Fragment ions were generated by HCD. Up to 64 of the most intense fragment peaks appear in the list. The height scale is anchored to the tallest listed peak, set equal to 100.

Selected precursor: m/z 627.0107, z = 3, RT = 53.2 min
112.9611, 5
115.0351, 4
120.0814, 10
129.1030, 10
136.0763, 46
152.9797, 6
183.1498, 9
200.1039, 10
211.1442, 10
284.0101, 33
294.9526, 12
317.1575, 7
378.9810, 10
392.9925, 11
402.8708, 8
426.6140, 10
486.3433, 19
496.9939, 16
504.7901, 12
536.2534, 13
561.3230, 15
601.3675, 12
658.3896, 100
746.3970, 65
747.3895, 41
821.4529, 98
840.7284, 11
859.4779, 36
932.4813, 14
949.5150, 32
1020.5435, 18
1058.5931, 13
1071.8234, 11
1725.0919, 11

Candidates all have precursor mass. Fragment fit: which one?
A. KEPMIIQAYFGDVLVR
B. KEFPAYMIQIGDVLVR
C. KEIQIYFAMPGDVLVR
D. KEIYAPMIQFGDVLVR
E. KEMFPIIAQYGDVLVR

Best fit: E

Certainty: near certain
Peak assignments:
120.0814 → immonium F
136.0763 → immonium Y
183.1498 → int PI-CO
200.1039 → int AQ
211.1442 → int PI
317.1575 → b5^2
486.3433 → y4
536.2534 → b4
601.3675 → y5
658.3896 → y6
746.3970 → b6
821.4529 → y7
859.4779 → b7
932.4813 → y8-NH3
949.5150 → y8
1020.5435 → y9